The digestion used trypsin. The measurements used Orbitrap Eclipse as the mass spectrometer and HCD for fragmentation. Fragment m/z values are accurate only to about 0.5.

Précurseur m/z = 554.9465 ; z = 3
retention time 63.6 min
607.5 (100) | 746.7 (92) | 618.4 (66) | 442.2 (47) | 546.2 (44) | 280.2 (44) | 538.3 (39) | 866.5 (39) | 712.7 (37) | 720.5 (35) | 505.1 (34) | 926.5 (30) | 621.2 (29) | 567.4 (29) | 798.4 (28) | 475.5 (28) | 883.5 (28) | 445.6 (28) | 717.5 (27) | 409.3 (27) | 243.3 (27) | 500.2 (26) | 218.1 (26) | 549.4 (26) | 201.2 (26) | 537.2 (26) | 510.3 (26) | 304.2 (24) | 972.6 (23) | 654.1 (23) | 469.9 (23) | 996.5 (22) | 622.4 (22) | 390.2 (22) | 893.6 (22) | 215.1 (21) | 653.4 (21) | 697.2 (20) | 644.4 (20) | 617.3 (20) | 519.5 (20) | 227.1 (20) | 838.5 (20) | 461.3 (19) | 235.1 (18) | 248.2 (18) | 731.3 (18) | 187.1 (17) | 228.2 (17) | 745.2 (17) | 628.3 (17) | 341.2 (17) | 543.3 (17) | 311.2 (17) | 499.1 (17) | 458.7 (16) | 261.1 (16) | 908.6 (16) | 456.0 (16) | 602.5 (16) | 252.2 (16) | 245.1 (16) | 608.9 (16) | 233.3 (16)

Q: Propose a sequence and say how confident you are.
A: GNWATHIYIPYEAK
Match probability: 99%

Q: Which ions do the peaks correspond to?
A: 218.1 y2, 510.3 y4, 607.5 y5, 720.5 y6, 883.5 y7, 442.2 y7^2, 996.5 y8, 499.1 y8^2, 567.4 y9^2, 653.4 y11^2, 746.7 y12^2, 201.2 y2-NH3, 341.2 b3-NH3

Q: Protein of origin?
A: U6 snRNA phosphodiesterase 1 (Usb1, Q91W78), residues 81 to 94.

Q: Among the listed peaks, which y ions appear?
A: y2, y4, y5, y6, y7, y8, y9, y11 and y12.